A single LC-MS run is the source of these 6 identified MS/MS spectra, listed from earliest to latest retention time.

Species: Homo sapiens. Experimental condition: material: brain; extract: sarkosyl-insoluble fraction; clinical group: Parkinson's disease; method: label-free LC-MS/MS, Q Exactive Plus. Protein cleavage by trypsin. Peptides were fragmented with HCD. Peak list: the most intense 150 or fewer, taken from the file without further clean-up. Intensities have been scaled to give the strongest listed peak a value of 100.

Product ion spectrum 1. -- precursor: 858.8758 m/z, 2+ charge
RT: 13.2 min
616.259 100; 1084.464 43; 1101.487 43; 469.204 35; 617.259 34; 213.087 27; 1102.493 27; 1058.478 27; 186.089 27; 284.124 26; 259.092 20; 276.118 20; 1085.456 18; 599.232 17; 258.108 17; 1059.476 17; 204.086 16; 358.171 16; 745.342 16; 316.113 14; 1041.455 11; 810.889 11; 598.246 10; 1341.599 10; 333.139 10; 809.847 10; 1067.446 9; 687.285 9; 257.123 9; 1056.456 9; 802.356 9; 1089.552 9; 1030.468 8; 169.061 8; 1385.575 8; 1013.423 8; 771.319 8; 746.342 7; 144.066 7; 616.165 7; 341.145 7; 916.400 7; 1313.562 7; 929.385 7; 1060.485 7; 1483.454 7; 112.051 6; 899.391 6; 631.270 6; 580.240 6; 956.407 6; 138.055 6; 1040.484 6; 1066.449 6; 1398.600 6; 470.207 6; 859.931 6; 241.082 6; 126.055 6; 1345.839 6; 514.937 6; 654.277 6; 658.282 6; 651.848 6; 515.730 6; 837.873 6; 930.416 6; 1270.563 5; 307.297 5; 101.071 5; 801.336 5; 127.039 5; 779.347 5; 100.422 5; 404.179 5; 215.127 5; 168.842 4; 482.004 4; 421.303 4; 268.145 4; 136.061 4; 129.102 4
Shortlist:
1. KGDDQSR[+0.9840]QGGAPDAGQE	good, 90%
Peak identities:
276.118 → y2
333.139 → y3
404.179 → y4
616.259 → y6
687.285 → y7
801.336 → y9
929.385 → y10
631.270 → b6
916.400 → b8
1030.468 → b10
515.730 → b10 2+
1101.487 → b11
1313.562 → b13
258.108 → y2-H2O
259.092 → y2-NH3
316.113 → y3-NH3
598.246 → y6-H2O
599.232 → y6-NH3
1398.600 → y14-H2O
284.124 → b3-NH3
771.319 → b7-NH3
899.391 → b8-NH3
956.407 → b9-NH3
1013.423 → b10-NH3
1084.464 → b11-NH3
186.089 → internal QG
213.087 → internal PD
257.123 → internal AGQ
341.145 → internal GAPD
469.204 → internal PDAGQ
101.071 → imm. Q
470.207 → internal PDAGQ isotope
617.259 → y6 isotope
1102.493 → b11 isotope

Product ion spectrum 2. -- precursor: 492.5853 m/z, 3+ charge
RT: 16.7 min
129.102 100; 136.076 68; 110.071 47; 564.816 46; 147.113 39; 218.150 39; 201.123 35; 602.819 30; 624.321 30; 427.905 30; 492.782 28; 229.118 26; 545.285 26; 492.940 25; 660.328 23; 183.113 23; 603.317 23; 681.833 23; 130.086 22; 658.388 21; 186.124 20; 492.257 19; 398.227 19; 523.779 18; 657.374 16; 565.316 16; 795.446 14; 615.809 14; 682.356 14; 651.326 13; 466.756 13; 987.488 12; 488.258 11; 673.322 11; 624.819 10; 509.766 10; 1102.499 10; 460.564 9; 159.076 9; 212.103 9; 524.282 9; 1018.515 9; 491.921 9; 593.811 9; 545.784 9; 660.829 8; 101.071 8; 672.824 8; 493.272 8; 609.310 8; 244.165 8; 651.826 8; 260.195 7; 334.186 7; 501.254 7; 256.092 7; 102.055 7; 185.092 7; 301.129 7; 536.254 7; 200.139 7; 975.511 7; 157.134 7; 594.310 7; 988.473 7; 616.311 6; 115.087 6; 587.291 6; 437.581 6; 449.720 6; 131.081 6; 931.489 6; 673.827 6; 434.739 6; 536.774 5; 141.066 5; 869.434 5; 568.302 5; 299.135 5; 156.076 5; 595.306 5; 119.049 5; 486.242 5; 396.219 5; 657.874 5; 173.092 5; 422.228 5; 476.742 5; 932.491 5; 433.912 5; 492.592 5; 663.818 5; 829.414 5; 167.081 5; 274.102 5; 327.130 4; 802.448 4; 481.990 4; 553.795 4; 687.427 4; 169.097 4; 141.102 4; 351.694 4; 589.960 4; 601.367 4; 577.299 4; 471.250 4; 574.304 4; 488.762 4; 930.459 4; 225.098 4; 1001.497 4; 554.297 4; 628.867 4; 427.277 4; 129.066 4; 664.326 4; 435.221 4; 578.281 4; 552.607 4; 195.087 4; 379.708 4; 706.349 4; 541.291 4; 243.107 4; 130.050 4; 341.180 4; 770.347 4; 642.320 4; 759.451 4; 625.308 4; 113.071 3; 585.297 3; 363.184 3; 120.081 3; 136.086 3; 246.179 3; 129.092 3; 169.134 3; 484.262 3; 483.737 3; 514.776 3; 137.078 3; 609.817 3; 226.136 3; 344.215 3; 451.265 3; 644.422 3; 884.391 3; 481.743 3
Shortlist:
1. LDGTASEDGRVR[+0.9840]AK	good, 85%
2. something else	speculative, 15%
Peak identities:
147.113 → y1
218.150 → y2
687.427 → y6
344.215 → y6 2+
802.448 → y7
931.489 → y8
509.766 → y9 2+
545.285 → y10 2+
624.321 → y12 2+
681.833 → y13 2+
229.118 → b2
129.102 → y1-H2O
130.086 → y1-NH3
200.139 → y2-H2O
1001.497 → y9-NH3
501.254 → y9-NH3 2+
536.774 → y10-NH3 2+
587.291 → y11-NH3 2+
615.809 → y12-NH3 2+
672.824 → y13-H2O 2+
673.322 → y13-NH3 2+
201.123 → a2
256.092 → internal DGT-H2O
274.102 → internal DGT
102.055 → imm. E
545.784 → y10 2+ isotope
616.311 → y12-NH3 2+ isotope
624.819 → y12 2+ isotope
673.827 → y13-NH3 2+ isotope
932.491 → y8 isotope

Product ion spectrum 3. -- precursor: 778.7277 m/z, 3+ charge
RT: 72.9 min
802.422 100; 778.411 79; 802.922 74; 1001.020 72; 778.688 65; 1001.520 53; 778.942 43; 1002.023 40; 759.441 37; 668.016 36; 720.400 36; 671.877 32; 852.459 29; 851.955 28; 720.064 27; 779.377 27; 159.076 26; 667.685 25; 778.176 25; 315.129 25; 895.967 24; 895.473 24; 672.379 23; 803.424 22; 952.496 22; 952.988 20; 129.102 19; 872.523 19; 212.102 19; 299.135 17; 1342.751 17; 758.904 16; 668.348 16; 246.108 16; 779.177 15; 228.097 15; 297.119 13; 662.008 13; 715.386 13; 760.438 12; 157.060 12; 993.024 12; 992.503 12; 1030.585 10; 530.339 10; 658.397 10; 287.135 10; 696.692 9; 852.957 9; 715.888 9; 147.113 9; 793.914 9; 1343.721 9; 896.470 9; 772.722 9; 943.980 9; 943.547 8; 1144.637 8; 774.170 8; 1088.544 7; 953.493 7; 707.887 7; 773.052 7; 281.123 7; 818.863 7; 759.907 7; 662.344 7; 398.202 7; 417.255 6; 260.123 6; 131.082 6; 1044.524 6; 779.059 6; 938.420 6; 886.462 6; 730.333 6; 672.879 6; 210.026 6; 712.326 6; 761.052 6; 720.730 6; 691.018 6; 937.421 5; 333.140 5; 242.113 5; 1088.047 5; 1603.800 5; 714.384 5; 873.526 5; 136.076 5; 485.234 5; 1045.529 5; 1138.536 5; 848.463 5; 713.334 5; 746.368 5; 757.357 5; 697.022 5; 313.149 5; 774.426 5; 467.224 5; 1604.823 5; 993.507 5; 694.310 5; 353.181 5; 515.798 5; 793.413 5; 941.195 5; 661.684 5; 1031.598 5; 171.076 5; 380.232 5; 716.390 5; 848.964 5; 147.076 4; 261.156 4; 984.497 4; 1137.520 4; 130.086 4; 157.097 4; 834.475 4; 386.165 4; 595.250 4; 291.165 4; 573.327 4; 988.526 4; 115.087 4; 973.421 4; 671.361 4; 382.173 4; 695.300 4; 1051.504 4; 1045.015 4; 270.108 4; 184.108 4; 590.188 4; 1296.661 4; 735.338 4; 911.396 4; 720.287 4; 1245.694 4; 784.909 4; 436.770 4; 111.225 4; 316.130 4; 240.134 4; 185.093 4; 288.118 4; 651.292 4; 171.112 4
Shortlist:
1. TGSSPNSVSSSPTNSAITQLRNK selected as M+1	firm, 99%
Peak identities:
147.113 → y1
261.156 → y2
131.082 → y2 2+
417.255 → y3
530.339 → y4
658.397 → y5
759.441 → y6
380.232 → y6 2+
872.523 → y7
436.770 → y7 2+
1030.585 → y9
515.798 → y9 2+
1144.637 → y10
1245.694 → y11
1342.751 → y12
671.877 → y12 2+
715.386 → y13 2+
758.904 → y14 2+
802.422 → y15 2+
851.955 → y16 2+
895.473 → y17 2+
952.496 → y18 2+
1001.020 → y19 2+
1044.524 → y20 2+
696.692 → y20 3+
1088.047 → y21 2+
159.076 → b2
246.108 → b3
333.140 → b4
730.333 → b8
129.102 → y1-H2O
130.086 → y1-NH3
793.413 → y15-H2O 2+
793.914 → y15-NH3 2+
886.462 → y17-H2O 2+
943.980 → y18-NH3 2+
992.503 → y19-NH3 2+
228.097 → b3-H2O
315.129 → b4-H2O
712.326 → b8-H2O
973.421 → b11-H2O
772.722 → precursor-NH3 3+
157.097 → internal SP-CO
184.108 → internal PN-CO
185.093 → internal SP
212.102 → internal PN
281.123 → internal SPN-H2O
299.135 → internal SPN
313.149 → internal PTN
386.165 → internal SSPN
398.202 → internal PNSV
485.234 → internal PNSVS
316.130 → b4-H2O isotope
672.379 → y12 2+ isotope
672.879 → y12 2+ 2nd isotope
697.022 → y20 3+ isotope
713.334 → b8-H2O isotope
715.888 → y13 2+ isotope
716.390 → y13 2+ 2nd isotope
760.438 → y6 isotope
773.052 → precursor-NH3 3+ isotope
802.922 → y15 2+ isotope
803.424 → y15 2+ 2nd isotope
852.459 → y16 2+ isotope
852.957 → y16 2+ 2nd isotope
873.526 → y7 isotope
895.967 → y17 2+ isotope
896.470 → y17 2+ 2nd isotope
1001.520 → y19 2+ isotope
1002.023 → y19 2+ 2nd isotope
1031.598 → y9 isotope
1088.544 → y21 2+ isotope

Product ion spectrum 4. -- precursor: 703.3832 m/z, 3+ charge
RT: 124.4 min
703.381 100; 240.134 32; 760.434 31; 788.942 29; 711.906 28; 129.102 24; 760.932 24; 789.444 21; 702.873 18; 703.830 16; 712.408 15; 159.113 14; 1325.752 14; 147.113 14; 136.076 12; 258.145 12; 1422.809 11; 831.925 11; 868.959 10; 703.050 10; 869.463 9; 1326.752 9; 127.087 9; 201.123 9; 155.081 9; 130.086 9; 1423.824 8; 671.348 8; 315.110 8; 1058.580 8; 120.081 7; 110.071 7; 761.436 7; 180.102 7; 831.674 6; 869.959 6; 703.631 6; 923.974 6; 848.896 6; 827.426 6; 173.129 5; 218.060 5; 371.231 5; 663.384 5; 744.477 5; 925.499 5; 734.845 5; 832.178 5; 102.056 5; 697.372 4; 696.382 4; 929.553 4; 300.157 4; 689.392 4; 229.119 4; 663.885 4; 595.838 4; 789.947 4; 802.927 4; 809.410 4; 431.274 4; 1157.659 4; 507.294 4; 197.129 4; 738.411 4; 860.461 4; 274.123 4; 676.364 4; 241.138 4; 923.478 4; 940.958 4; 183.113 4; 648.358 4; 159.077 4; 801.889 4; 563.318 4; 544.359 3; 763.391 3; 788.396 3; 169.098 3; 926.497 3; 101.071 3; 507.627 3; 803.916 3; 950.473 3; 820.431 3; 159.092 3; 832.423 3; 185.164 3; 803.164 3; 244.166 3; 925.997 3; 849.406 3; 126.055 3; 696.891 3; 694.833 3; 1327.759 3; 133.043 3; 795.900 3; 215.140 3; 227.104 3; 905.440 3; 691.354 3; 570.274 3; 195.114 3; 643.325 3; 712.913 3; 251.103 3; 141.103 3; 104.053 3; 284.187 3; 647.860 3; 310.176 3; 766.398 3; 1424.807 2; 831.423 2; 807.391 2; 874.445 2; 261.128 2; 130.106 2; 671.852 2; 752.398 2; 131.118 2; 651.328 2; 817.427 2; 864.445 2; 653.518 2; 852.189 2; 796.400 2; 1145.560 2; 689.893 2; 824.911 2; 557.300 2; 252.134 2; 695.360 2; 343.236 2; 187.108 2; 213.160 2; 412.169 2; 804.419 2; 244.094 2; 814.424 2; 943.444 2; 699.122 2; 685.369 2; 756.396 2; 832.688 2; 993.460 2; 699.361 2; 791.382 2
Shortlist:
1. GTVLC[+57.0215]GPPPAVENASLIGARK selected as M+1	firm, 99%
Peak identities:
147.113 → y1
431.274 → y4
544.359 → y5
744.477 → y7
929.553 → y9
1058.580 → y10
1157.659 → y11
1325.752 → y13
663.384 → y13 2+
1422.809 → y14
711.906 → y14 2+
760.434 → y15 2+
788.942 → y16 2+
868.959 → y17 2+
925.499 → y18 2+
159.077 → b2
258.145 → b3
371.231 → b4
950.473 → b10
129.102 → y1-H2O
130.086 → y1-NH3
240.134 → b3-H2O
570.274 → b6-H2O
343.236 → a4
697.372 → precursor-NH3 3+
703.050 → precursor 3+
127.087 → internal GP-CO
141.103 → internal PA-CO
155.081 → internal GP
169.098 → internal PA
173.129 → internal TV-CO
183.113 → internal TV-H2O
185.164 → internal VL-CO
195.114 → internal PP
201.123 → internal TV
213.160 → internal VL
218.060 → internal C[+57.0215]G
229.119 → internal VE
244.094 → internal EN
252.134 → internal GPP
274.123 → internal LC[+57.0215]
300.157 → internal AVE
315.110 → internal C[+57.0215]GP
102.056 → imm. E
133.043 → imm. C(cam)
130.106 → y1-H2O isotope
241.138 → b3-H2O isotope
663.885 → y13 2+ isotope
703.381 → precursor 3+ isotope
712.408 → y14 2+ isotope
712.913 → y14 2+ 2nd isotope
760.932 → y15 2+ isotope
761.436 → y15 2+ 2nd isotope
789.444 → y16 2+ isotope
789.947 → y16 2+ 2nd isotope
869.463 → y17 2+ isotope
869.959 → y17 2+ 2nd isotope
925.997 → y18 2+ isotope
926.497 → y18 2+ 2nd isotope
1326.752 → y13 isotope
1327.759 → y13 2nd isotope
1423.824 → y14 isotope

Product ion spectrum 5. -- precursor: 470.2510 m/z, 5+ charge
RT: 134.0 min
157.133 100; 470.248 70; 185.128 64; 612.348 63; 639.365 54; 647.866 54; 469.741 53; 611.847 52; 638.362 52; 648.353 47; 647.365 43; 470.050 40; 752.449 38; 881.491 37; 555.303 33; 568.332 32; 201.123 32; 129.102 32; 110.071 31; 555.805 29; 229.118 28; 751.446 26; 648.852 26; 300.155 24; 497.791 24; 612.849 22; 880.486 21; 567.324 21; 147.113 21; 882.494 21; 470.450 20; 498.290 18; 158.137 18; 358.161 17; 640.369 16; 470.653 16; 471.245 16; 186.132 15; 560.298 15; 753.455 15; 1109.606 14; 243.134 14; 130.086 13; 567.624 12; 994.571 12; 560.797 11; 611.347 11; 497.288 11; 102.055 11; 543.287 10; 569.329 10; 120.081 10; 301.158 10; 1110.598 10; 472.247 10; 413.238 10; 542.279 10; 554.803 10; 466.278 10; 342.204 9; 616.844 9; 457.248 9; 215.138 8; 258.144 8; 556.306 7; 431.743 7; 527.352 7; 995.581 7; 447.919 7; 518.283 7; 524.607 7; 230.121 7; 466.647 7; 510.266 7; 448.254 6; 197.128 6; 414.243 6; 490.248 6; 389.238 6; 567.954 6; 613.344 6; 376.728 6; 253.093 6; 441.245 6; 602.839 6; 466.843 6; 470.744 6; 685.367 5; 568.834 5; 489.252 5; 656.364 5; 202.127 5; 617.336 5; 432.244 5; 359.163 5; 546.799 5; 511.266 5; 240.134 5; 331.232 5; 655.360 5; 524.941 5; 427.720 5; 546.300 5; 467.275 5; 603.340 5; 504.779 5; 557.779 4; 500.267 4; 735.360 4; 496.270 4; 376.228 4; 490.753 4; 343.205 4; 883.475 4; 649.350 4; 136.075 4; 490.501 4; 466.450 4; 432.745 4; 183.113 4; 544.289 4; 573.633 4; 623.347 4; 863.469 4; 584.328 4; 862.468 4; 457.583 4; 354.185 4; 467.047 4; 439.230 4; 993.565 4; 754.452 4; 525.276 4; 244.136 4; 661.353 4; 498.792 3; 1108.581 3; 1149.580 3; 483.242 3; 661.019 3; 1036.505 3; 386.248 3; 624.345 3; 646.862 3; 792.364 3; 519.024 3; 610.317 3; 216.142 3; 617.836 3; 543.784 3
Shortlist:
1. HDLLRVQEQLHMAEKELEK selected as M+1	good, 90%
Peak identities:
147.113 → y1
389.238 → y3
518.283 → y4
489.252 → y8 2+
557.779 → y9 2+
661.019 → y16 3+
253.093 → b2
240.134 → b4 2+
431.743 → b7 2+
496.270 → b8 2+
560.298 → b9 2+
616.844 → b10 2+
685.367 → b11 2+
457.248 → b11 3+
524.607 → b13 3+
567.624 → b14 3+
610.317 → b15 3+
129.102 → y1-H2O
130.086 → y1-NH3
258.144 → y2-H2O
500.267 → y4-H2O
466.450 → precursor-H2O 5+
466.647 → precursor-NH3 5+
470.050 → precursor 5+
102.055 → imm. E
110.071 → imm. H
432.244 → b7 2+ isotope
432.745 → b7 2+ 2nd isotope
457.583 → b11 3+ isotope
466.843 → precursor-NH3 5+ isotope
467.047 → precursor-NH3 5+ 2nd isotope
470.248 → precursor 5+ isotope
470.450 → precursor 5+ 2nd isotope
470.653 → precursor 5+ 3rd isotope
524.941 → b13 3+ isotope
525.276 → b13 3+ 2nd isotope
560.797 → b9 2+ isotope
567.954 → b14 3+ isotope
661.353 → y16 3+ isotope

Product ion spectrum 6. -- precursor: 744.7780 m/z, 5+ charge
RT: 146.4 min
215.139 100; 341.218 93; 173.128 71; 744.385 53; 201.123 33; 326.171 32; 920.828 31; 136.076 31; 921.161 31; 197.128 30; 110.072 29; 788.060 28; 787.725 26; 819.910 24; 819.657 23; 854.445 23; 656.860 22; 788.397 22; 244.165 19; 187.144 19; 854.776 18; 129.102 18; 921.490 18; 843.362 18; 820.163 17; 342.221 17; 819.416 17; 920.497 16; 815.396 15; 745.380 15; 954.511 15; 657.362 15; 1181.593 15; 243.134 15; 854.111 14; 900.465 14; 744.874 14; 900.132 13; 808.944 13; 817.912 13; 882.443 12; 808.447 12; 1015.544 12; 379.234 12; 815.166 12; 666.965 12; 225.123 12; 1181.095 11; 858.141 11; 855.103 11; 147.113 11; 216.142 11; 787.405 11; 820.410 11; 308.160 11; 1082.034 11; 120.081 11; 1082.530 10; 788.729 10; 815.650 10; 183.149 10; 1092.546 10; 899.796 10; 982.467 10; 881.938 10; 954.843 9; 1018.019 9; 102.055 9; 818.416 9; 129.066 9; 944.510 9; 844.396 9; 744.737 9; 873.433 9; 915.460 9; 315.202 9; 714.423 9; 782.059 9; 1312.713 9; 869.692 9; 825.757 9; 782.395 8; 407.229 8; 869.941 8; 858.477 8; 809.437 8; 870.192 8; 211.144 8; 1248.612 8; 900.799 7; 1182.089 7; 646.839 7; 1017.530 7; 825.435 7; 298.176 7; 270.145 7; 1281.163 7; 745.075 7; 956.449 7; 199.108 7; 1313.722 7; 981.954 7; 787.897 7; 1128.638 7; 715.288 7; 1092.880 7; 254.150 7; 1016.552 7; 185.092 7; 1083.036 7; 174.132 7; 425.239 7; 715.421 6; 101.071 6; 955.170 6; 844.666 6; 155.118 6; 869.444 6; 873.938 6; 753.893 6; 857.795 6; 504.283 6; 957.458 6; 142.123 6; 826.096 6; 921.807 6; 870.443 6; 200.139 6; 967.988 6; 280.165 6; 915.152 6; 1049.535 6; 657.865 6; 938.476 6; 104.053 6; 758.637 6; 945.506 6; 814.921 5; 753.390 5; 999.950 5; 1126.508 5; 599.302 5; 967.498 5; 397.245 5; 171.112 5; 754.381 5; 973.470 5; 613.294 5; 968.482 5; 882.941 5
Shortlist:
1. EHEYLGNLSTVLPTEGTLQENVSEASKEVSEKAK selected as M+3	good, 90%
Peak identities:
147.113 → y1
646.839 → y12 2+
753.390 → y14 2+
817.912 → y15 2+
881.938 → y16 2+
938.476 → y17 2+
1017.530 → y19 2+
1082.034 → y20 2+
1181.095 → y22 2+
787.725 → y22 3+
825.435 → y23 3+
843.362 → b7
956.449 → b8
129.102 → y1-H2O
200.139 → y2-H2O
201.123 → y2-NH3
873.433 → y16-NH3 2+
1126.508 → b10-H2O
613.294 → b11-H2O 2+
102.055 → a1
101.071 → imm. Q
110.072 → imm. H
136.076 → imm. Y
753.893 → y14 2+ isotope
788.060 → y22 3+ isotope
788.397 → y22 3+ 2nd isotope
788.729 → y22 3+ 3rd isotope
818.416 → y15 2+ isotope
873.938 → y16-NH3 2+ isotope
882.443 → y16 2+ isotope
882.941 → y16 2+ 2nd isotope
957.458 → b8 isotope
1082.530 → y20 2+ isotope
1083.036 → y20 2+ 2nd isotope
1181.593 → y22 2+ isotope
1182.089 → y22 2+ 2nd isotope
Another precursor seems to contribute: EITVEDSFVHPANEMRIGELHPSLAETPLYPPK/5 at m/z 744.18, with b2 243.134, y2 244.165, y3 341.218, y4 504.283, y8 944.510, y9 1015.544, y12 1312.713